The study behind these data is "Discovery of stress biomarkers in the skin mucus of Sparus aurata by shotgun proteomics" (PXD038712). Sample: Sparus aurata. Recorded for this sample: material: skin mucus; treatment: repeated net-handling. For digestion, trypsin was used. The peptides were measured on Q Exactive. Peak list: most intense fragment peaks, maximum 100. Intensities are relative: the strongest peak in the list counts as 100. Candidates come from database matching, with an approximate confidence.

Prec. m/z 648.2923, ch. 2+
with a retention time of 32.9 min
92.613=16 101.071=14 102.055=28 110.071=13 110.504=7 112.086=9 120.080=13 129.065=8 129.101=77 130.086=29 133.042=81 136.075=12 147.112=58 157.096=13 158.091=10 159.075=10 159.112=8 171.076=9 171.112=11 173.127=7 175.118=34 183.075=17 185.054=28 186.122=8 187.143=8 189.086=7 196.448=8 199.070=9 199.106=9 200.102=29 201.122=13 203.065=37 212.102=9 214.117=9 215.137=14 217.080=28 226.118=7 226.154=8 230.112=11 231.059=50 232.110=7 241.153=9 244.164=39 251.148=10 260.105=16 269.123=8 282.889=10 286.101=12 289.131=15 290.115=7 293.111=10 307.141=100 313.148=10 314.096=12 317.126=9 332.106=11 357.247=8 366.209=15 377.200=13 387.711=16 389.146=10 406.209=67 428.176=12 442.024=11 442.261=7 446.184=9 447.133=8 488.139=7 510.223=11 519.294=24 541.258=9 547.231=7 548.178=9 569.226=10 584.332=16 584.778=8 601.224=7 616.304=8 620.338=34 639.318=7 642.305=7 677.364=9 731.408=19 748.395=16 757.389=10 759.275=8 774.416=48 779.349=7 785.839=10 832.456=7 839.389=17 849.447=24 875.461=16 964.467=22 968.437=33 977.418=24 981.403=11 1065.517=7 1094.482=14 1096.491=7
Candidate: DDTDTQTIVC[Carbamidomethyl]K 99%
Mods: carbamidomethylation on C10; Matched intensity: 42%; Backbone bonds with an ion: 9 of 10; Organism: Sparus aurata; Measured neutral mass: 1294.570 Da; Residues the ladder does not order: none
Peak annotations: y2 307.141 | imm(C(cam)) 133.042 | y1-H2O 129.101 | y3 406.209 | y1 147.112 | b2 231.059 | a2 203.065 | y5 620.338 | y1-NH3 130.086 | y4 519.294 | y7 849.447 | y8 964.467 | y6 748.395 | y2-H2O 289.131 | imm(Q) 101.071 | b3-H2O 314.096 | b3 332.106 | b5 548.178 | int(TDTQ) 446.184 | b4 447.133 | b7-H2O 759.275 | int(QTIV) 442.261 | y9 1065.517 | y2-NH3 290.115